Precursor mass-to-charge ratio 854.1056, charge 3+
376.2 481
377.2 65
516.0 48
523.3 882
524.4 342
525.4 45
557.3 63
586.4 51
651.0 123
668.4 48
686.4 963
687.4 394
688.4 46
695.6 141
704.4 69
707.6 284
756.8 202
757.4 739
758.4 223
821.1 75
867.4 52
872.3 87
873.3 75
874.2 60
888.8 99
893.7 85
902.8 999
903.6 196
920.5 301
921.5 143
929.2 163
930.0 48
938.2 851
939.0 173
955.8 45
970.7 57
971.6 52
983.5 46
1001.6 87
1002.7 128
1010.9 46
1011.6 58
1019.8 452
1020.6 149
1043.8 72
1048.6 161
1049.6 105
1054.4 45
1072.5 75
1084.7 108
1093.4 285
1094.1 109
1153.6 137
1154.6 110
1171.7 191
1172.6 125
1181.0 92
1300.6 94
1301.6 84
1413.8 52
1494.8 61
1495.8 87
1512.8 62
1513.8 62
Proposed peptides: {"TVDLQDAEEAVELVQYAYFK[TMT6plex]": "99%"}
Modifications: a TMT 6/10/11-plex tag on K20
Elemental formula: C114[13C]4H179N24[15N]O38
Calculated mass: 2559.2947 Da
Precursor mass error: +0.1 ppm
Source protein: DNA replication licensing factor MCM3 (MCM3, P25205)
Protein positions: 636-655
Taxon: Homo sapiens
Fragment assignments:
376.2 y1
523.3 y2
686.4 y3
757.4 y4
920.5 y5
1048.6 y6
695.6 y9 2+
1002.7 y15 2+
1181.0 y18 2+
557.3 b5
872.3 b8
1001.6 b9
1072.5 b10
586.4 b11 2+
1300.6 b12
651.0 b12 2+
1413.8 b13
707.6 b13 2+
1512.8 b14
756.8 b14 2+
821.1 b15 2+
902.8 b16 2+
938.2 b17 2+
1019.8 b18 2+
1093.4 b19 2+
668.4 y3-H2O
983.5 b9-H2O
1054.4 b10-H2O
1153.6 b11-H2O
1494.8 b14-H2O
1495.8 b14-NH3
893.7 b16-H2O 2+
929.2 b17-H2O 2+
1171.7 b11 or y18-H2O 2+
377.2 y1 isotope
524.4 y2 isotope
687.4 y3 isotope
758.4 y4 isotope
921.5 y5 isotope
1049.6 y6 isotope
1154.6 b11-H2O isotope
1301.6 b12 isotope
1513.8 b14 isotope

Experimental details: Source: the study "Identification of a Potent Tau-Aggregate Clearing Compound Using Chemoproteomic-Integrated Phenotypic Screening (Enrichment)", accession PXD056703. organism=Homo sapiens. The sample: strain: SH-SY5Y; material: cell lysate; extract: streptavidin enrichment of probe-labelled proteins. Protein digestion was performed with trypsin. Spectra were acquired by CID fragmentation; the instrument was Orbitrap Fusion Lumos. Fragment m/z values are accurate only to about 0.5.